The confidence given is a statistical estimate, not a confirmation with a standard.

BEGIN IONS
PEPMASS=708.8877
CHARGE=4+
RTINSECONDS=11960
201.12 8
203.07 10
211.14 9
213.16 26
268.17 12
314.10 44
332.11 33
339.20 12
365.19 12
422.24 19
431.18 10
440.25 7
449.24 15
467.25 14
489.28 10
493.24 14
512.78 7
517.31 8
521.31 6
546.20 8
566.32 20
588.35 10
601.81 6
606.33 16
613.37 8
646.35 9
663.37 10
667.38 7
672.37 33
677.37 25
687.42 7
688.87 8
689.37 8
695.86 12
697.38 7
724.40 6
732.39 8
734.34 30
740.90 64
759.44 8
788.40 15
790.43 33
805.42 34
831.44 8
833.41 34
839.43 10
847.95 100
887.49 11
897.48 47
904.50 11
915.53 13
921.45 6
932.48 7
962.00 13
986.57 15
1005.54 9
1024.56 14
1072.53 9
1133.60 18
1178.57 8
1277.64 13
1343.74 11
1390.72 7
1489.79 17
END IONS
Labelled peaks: 805.42 is y(7)+, 672.37 is y(13)++, 213.16 is b(2)+, 677.37 is y(6)+, 1489.79 is b(14)+, 606.33 is y(5)+, 788.40 is y(7)-NH3+, 493.24 is y(4)+, 268.17 is internal-PIG, 339.20 is internal-PIGA, 365.19 is y(3)+, 695.86 is b(13)++, 904.50 is y(8)+, 1343.74 is y(13)+, 663.37 is y(13)-H2O++, 1005.54 is y(9)+, 613.37 is y(6)-CH4SO+, 1390.72 is b(13)+, 440.25 is internal-PIGAT, 601.81 is b(11)-H2O++
Proposed peptide: VLN[Deamidated]GLKETYNSLGVPIGATVQAIQAM[Oxidation]K (65%); or VLNGLKETYN[Deamidated]SLGVPIGATVQAIQAM[Oxidation]K (15%)

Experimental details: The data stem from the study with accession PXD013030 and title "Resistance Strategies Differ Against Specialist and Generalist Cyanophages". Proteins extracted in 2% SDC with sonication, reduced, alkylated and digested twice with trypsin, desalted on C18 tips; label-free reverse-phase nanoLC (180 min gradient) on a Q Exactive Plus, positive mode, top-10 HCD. Experimental condition: organism: Synechococcus; treatment: cyanophage infection. The proteins underwent trypsin digestion. How were the ions fragmented? By HCD.